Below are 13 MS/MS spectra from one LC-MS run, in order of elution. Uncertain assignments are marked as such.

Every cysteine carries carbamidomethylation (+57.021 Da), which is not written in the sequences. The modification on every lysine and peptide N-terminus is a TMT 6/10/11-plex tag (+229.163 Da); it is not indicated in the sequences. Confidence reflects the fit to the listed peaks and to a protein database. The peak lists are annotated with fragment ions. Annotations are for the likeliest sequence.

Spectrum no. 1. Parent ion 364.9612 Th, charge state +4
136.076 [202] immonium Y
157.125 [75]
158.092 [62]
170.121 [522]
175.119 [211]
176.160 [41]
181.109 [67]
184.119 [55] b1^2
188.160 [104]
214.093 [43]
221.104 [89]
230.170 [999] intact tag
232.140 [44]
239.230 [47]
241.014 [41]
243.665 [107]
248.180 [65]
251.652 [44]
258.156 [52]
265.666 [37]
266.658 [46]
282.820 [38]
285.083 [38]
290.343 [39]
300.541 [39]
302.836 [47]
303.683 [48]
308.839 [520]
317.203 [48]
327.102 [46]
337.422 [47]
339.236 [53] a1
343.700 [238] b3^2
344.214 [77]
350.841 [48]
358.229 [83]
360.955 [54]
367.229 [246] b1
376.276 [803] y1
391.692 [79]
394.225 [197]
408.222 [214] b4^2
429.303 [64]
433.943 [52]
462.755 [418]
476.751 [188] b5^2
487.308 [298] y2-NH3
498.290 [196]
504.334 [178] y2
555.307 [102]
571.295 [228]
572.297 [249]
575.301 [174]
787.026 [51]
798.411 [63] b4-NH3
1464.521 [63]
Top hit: HYREHQK at M+1
ID confidence: almost certain

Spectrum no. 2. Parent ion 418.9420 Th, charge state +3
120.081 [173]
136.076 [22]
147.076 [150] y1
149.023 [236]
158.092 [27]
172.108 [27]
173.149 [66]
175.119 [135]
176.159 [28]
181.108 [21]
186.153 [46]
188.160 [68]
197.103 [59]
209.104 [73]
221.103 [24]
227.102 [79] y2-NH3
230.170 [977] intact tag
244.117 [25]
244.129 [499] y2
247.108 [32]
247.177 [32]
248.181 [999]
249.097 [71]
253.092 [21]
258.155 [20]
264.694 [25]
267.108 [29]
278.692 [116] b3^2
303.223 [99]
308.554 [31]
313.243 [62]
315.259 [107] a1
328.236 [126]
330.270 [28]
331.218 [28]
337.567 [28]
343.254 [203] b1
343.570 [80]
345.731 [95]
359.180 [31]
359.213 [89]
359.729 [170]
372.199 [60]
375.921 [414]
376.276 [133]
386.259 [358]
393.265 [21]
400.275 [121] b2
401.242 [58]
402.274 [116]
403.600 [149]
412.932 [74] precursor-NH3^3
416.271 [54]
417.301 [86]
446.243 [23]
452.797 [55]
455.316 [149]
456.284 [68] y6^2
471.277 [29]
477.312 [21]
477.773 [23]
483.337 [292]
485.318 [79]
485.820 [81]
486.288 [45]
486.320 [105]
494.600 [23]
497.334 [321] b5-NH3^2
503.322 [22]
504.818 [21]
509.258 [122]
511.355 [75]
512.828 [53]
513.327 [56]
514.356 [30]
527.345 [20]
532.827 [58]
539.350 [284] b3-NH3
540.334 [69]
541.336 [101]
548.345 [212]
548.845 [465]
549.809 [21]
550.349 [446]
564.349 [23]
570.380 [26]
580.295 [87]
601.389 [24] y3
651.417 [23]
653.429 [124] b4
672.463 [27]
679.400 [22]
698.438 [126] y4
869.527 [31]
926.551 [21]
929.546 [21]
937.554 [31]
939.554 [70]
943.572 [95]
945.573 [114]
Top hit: LGRPKPQ at M+1
ID confidence: almost certain

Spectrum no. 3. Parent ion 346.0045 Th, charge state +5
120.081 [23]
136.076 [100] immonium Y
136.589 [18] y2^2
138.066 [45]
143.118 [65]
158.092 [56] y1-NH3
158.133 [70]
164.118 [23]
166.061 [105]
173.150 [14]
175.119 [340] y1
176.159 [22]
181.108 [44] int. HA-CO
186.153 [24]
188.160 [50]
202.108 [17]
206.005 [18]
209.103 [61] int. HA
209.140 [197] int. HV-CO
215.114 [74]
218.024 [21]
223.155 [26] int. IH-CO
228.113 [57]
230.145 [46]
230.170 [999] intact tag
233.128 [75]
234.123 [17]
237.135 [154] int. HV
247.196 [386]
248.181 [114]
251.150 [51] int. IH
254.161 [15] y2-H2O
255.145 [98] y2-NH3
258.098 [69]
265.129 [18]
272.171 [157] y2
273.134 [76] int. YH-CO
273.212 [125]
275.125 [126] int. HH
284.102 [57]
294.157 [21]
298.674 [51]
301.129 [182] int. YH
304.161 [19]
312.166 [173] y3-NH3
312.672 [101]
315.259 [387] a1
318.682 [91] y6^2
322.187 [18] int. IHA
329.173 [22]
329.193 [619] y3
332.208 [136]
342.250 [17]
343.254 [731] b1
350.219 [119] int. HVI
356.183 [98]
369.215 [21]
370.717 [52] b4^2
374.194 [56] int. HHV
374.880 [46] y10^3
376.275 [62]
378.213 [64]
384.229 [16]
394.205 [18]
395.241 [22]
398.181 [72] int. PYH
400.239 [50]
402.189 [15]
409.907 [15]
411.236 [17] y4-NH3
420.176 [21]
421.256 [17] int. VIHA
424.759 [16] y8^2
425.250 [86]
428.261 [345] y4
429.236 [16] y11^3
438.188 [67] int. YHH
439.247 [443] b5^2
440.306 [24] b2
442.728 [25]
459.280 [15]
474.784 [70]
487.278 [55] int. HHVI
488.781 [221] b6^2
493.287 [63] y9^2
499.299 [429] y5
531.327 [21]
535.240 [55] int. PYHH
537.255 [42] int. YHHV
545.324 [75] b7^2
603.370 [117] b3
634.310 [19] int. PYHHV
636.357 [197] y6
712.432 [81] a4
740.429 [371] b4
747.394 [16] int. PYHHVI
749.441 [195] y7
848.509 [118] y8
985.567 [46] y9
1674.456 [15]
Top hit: LPYHHVIHAVGPR at M+1
ID confidence: almost certain

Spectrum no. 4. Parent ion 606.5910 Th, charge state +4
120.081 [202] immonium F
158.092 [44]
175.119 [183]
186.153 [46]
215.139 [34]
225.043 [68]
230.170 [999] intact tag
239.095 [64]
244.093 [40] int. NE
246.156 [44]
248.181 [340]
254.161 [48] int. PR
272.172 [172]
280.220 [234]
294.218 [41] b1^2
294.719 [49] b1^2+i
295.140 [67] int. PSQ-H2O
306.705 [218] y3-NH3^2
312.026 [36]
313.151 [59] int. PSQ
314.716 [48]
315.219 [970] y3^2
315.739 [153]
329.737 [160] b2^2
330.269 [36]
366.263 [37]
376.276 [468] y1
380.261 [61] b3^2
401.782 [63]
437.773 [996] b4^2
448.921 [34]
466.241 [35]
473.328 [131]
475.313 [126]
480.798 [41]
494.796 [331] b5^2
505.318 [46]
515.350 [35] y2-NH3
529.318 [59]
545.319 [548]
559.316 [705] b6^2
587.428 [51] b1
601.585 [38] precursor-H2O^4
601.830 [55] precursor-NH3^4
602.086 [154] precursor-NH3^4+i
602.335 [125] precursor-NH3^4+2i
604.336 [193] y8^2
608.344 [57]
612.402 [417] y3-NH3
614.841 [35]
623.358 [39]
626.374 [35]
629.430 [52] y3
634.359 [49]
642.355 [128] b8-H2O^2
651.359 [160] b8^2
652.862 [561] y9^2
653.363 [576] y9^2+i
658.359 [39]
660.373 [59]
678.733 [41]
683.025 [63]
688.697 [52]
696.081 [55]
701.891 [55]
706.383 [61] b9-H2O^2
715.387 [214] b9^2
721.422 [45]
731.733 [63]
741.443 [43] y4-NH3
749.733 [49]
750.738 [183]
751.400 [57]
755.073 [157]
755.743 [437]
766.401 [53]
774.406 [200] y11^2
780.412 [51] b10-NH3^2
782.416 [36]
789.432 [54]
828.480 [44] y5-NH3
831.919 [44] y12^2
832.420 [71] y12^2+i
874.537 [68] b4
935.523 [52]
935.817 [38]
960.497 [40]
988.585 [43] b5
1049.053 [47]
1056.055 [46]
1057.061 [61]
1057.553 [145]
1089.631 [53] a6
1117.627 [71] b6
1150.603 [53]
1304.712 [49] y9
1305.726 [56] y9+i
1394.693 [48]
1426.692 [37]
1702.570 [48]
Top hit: KATDNEPSQFSEPRK at M+2
ID confidence: almost certain

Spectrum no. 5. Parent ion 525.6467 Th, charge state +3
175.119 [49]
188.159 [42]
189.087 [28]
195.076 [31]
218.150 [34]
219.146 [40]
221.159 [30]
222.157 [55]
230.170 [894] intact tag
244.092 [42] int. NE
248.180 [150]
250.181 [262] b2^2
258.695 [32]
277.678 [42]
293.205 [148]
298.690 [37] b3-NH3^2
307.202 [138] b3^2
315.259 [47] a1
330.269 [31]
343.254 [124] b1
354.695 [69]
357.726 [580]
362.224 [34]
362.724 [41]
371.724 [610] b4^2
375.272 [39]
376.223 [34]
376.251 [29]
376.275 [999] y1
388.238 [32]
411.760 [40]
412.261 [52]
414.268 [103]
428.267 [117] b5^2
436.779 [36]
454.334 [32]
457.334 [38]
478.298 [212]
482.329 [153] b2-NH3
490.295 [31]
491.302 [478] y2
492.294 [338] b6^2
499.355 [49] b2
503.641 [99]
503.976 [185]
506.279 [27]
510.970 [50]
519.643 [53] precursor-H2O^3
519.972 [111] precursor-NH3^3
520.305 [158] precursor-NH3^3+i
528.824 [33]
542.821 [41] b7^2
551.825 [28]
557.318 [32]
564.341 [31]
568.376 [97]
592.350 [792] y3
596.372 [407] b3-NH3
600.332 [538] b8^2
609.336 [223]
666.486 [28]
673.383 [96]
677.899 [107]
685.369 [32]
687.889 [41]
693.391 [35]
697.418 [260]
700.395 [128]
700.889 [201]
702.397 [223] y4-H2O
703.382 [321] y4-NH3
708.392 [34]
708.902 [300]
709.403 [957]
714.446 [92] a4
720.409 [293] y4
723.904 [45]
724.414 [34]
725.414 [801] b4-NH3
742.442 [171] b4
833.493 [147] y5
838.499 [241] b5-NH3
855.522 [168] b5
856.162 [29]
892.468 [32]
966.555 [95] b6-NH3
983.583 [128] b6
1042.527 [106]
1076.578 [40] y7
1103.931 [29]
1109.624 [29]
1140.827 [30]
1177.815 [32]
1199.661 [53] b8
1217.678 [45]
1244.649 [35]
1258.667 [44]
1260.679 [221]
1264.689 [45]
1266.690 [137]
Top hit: LRNELQTDK
ID confidence: almost certain

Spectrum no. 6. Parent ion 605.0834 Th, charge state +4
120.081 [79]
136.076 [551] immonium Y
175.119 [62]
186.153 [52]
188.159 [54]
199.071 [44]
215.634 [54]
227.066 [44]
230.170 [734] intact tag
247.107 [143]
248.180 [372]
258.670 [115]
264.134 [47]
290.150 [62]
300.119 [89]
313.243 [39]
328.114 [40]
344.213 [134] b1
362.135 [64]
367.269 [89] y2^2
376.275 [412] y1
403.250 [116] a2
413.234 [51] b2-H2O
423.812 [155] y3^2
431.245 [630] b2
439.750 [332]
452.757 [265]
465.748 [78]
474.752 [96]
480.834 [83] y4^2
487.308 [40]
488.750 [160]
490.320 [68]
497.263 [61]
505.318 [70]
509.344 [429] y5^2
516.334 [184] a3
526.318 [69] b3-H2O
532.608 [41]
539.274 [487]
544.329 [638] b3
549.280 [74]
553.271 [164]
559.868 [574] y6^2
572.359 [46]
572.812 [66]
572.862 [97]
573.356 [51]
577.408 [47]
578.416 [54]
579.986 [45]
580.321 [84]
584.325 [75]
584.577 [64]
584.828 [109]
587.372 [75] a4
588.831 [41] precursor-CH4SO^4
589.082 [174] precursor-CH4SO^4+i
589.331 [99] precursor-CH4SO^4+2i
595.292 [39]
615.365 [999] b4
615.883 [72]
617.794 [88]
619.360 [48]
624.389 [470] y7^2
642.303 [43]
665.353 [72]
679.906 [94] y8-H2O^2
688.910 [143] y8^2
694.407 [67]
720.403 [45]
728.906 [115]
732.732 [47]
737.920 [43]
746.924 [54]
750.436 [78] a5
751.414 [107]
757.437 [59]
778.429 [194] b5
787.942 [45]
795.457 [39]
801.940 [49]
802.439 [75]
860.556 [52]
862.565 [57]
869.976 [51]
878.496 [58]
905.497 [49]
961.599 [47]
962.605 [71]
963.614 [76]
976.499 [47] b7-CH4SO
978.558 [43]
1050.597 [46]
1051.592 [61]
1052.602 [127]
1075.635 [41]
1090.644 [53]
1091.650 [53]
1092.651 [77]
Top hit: NSIAYM[+15.9949]DEETGNLKK at M+1
ID confidence: almost certain

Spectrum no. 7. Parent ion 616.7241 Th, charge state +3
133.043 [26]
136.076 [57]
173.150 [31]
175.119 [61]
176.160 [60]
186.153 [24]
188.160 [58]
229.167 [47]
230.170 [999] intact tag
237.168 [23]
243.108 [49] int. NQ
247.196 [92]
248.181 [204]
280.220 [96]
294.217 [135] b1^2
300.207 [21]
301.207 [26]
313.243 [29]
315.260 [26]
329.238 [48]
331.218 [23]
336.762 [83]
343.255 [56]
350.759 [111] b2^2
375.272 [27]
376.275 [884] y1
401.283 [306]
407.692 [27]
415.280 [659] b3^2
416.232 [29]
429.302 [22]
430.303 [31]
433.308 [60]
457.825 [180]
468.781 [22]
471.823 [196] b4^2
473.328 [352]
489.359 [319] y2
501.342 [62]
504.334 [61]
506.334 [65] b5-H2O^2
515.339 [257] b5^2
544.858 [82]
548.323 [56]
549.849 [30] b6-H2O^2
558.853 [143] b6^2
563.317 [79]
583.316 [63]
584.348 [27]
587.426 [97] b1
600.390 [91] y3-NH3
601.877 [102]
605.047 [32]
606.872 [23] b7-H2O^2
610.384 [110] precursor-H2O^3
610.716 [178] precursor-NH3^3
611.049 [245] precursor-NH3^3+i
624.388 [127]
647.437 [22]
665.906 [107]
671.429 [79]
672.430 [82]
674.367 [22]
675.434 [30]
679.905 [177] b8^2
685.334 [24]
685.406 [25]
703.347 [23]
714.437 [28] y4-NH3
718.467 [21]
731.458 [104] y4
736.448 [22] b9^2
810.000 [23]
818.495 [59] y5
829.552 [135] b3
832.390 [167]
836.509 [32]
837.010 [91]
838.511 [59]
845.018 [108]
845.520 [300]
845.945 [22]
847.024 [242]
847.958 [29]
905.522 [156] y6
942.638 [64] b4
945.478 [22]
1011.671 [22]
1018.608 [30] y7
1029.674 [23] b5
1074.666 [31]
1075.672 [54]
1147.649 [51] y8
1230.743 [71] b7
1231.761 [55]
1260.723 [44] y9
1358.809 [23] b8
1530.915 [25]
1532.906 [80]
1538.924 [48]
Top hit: KLELSSNQIK at M+1
ID confidence: almost certain

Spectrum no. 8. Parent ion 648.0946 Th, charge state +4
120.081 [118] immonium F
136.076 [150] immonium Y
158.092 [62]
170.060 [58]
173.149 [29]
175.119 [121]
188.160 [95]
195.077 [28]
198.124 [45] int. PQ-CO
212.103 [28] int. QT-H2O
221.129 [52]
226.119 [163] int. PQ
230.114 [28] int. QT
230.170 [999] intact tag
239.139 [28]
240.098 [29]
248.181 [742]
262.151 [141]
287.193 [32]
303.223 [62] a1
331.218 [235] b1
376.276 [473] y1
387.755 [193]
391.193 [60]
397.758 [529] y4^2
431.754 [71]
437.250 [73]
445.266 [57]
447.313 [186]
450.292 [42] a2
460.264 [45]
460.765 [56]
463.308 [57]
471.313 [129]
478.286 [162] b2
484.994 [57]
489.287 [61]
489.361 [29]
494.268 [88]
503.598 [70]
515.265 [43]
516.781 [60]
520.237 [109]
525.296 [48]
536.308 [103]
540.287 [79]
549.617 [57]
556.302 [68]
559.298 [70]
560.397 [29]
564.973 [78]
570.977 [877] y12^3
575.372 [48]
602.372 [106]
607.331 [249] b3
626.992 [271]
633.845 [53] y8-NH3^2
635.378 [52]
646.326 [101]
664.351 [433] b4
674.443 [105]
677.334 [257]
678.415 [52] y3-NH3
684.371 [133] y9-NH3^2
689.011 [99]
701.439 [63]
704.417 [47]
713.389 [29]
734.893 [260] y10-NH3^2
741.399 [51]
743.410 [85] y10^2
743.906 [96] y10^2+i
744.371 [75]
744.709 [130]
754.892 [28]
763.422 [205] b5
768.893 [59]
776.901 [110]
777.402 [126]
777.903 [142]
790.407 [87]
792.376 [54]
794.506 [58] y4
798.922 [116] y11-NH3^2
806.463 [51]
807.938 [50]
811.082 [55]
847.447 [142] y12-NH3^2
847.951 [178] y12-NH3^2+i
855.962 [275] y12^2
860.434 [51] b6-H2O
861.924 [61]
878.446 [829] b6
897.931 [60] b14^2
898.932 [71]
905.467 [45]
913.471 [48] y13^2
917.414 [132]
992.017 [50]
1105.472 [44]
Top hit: TFEGVDPQTTSMRDVYRK at M+1
ID confidence: almost certain

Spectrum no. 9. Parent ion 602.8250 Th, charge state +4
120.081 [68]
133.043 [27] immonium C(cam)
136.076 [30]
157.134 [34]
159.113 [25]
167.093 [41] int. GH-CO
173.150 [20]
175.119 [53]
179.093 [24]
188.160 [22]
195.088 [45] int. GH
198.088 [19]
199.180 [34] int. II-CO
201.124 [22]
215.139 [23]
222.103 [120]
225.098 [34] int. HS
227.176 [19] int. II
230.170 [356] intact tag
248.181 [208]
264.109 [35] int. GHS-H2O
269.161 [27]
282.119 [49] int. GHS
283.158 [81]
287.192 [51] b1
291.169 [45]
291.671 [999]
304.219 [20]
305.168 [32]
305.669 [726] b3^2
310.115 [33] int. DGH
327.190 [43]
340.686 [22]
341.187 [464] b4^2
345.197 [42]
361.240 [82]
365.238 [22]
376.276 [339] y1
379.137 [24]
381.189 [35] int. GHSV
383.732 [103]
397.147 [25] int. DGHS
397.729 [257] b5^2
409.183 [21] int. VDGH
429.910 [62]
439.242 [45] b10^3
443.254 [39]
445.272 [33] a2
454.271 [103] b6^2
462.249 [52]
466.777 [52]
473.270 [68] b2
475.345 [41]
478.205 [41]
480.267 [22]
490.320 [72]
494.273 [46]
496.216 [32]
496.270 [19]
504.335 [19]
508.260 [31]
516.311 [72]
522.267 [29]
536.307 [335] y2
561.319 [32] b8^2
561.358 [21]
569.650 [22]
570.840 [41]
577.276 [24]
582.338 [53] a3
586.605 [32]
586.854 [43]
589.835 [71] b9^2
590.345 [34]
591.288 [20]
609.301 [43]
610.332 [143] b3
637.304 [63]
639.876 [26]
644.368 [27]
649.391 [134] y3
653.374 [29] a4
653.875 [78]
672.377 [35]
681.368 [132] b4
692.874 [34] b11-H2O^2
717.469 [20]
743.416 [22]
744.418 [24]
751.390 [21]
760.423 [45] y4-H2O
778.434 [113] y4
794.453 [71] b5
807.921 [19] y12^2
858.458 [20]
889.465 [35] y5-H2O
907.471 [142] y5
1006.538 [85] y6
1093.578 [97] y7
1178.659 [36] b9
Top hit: GWHAIIVDGHSVEELCK
ID confidence: almost certain

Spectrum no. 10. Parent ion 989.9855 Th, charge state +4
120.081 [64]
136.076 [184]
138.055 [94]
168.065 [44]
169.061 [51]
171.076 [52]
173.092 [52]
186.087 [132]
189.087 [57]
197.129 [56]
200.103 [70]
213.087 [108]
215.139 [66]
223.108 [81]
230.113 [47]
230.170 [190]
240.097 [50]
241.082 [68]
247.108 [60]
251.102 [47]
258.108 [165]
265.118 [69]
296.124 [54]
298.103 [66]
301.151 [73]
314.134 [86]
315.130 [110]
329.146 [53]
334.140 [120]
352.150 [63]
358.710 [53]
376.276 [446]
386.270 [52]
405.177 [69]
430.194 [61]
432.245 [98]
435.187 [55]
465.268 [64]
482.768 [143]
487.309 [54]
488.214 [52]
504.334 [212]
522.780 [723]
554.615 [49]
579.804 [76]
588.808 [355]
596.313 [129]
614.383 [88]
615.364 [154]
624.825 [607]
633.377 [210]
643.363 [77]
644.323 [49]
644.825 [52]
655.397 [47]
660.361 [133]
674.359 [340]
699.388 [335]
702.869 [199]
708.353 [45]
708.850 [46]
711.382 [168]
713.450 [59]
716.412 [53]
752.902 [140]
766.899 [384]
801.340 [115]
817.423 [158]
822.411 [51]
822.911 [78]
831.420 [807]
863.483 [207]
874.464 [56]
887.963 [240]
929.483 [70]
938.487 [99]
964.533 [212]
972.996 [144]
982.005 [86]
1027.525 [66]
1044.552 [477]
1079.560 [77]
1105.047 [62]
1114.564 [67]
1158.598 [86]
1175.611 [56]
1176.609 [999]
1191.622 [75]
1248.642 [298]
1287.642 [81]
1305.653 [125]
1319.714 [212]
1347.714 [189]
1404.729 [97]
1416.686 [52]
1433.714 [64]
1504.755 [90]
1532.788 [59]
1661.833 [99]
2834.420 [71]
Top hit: unidentified

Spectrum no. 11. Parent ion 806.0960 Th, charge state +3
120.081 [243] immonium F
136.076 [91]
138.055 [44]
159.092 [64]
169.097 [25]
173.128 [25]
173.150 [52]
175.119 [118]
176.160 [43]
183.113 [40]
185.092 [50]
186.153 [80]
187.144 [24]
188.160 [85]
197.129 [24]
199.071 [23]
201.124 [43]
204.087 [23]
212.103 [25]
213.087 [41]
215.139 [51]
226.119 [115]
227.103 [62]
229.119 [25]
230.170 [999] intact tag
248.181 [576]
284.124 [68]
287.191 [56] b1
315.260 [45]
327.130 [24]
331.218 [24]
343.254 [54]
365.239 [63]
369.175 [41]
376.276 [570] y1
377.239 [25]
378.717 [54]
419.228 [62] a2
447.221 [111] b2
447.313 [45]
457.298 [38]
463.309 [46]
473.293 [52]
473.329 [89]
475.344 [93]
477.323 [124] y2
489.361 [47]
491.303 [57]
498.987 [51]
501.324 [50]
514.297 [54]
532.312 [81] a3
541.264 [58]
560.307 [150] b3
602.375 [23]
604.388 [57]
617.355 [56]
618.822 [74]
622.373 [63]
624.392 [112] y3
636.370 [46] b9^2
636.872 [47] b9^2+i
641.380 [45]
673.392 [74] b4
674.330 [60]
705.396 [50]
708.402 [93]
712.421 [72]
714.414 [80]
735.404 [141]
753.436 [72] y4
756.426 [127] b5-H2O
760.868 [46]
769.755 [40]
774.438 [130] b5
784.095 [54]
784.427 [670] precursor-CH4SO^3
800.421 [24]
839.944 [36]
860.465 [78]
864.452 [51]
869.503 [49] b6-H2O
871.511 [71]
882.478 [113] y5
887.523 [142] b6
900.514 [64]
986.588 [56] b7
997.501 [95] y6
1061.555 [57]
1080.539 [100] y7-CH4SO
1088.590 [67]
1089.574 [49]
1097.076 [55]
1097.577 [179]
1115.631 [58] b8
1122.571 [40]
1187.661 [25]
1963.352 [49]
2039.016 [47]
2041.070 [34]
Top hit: GCILTLVERM[+15.9949]DEEFTK at M+1
ID confidence: almost certain

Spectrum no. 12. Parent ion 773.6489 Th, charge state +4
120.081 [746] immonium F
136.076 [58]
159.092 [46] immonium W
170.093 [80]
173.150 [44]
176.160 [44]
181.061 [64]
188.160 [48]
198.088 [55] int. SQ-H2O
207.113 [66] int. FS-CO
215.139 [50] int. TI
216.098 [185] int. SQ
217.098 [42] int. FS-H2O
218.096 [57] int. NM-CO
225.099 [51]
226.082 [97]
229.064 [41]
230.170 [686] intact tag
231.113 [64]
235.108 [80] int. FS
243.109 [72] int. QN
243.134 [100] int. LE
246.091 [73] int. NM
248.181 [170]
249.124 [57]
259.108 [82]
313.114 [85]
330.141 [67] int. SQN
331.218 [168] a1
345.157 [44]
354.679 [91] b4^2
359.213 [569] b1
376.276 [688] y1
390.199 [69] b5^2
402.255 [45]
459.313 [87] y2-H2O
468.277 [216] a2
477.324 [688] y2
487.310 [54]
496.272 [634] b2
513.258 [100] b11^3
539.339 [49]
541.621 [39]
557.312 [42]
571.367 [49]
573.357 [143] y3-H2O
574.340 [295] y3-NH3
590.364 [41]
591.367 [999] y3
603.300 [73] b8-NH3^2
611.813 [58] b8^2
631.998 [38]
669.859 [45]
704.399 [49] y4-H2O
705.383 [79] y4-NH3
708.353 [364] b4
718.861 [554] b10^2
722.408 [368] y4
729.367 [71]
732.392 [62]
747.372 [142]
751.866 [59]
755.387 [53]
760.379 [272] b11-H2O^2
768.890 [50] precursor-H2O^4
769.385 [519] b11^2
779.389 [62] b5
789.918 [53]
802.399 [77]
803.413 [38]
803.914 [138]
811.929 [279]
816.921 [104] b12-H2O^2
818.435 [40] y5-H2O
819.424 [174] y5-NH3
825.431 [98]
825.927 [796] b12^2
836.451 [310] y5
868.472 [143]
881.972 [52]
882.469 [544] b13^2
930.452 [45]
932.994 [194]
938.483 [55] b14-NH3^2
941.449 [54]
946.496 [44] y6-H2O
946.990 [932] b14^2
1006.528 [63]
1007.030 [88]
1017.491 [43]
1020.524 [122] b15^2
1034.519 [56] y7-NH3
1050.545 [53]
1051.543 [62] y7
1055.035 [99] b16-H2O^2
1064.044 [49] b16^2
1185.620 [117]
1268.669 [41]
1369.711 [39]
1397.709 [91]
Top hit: EHPDAWTRVDTILEFSQNMNTK at M+1
ID confidence: almost certain

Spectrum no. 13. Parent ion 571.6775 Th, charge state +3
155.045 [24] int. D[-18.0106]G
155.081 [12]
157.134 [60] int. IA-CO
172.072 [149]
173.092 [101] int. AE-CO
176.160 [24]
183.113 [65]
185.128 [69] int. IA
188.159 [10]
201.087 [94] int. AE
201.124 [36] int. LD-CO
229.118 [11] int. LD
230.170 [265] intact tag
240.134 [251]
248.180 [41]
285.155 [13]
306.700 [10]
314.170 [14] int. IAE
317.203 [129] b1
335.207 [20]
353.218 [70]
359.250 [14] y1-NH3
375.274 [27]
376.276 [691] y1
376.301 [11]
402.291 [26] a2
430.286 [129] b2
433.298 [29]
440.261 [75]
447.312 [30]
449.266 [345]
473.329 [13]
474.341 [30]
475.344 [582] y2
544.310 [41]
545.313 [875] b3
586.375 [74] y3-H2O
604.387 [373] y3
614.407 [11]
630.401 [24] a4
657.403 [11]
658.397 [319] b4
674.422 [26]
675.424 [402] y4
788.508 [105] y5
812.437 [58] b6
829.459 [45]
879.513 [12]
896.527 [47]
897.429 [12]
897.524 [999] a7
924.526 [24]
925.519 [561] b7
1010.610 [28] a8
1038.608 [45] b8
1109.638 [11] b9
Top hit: SLDLD[-18.0106]GIIAEVK
ID confidence: highly likely

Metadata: Derived from Homo sapiens. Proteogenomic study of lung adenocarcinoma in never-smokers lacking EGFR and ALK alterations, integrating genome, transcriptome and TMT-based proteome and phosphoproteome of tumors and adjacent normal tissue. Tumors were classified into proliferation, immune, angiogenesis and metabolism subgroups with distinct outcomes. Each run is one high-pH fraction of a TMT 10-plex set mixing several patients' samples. Experimental condition: material: lung tissue; clinical group: never-smoker lung adenocarcinoma without EGFR or ALK alteration; extract: tryptic peptides, high-pH reversed-phase fraction, global proteome; fraction: 20. The sample was digested using trypsin. Spectra were recorded on Q Exactive using HCD fragmentation.